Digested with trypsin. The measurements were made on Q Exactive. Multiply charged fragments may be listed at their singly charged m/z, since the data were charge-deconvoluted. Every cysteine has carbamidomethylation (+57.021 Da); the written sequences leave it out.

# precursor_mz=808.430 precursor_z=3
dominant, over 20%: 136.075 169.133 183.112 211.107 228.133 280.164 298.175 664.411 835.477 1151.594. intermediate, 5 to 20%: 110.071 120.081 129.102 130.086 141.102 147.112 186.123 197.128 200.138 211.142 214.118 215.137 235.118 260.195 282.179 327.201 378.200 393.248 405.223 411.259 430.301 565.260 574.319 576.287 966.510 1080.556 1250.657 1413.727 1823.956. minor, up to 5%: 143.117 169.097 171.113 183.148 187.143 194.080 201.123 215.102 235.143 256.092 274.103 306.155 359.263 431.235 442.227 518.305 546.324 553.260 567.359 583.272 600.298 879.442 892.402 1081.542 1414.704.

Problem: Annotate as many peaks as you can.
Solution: {"110.07": "Imm-H", "129.10": "y1-H2O", "130.09": "y1-NH3", "136.08": "Imm-Y", "143.12": "internal VA-CO", "147.11": "y1", "169.13": "internal PV-CO", "171.11": "internal VA", "183.11": "internal VT-H2O", "186.12": "internal NV-CO", "187.14": "internal TL-CO", "197.13": "internal PV", "200.14": "a2", "201.12": "internal VT", "211.11": "b2-NH3", "214.12": "internal NV", "215.10": "internal VD", "215.14": "internal TL", "228.13": "b2", "235.12": "internal PH", "256.09": "internal DGT-H2O", "260.20": "y2", "274.10": "internal DGT", "280.16": "internal TPV-H2O", "298.18": "internal TPV", "306.16": "internal PHA", "327.20": "b3", "359.26": "y3", "378.20": "internal TLY", "405.22": "internal PHAV", "411.26": "internal PVTL", "430.30": "y4", "442.23": "b4", "518.31": "internal PHAVI", "567.36": "y5", "574.32": "internal PVTLY", "583.27": "b6-NH3", "600.30": "b6", "664.41": "y6", "835.48": "y8", "966.51": "y9", "1080.56": "y10", "1151.59": "y11", "1250.66": "y12", "1413.73": "y13"}

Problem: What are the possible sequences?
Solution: LNVDGTPVTLYVANMGNPHAVIK (99%)

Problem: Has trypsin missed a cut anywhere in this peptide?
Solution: Missed cleavages: none.

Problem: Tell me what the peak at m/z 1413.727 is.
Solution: Peak at m/z 1413.727, assigned y13: the last 13 residues (YVANMGNPHAVIK), charge 1+.

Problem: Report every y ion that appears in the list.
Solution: y1, y2, y3, y4, y5, y6, y8, y9, y10, y11, y12 and y13.

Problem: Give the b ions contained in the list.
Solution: b2, b3, b4 and b6.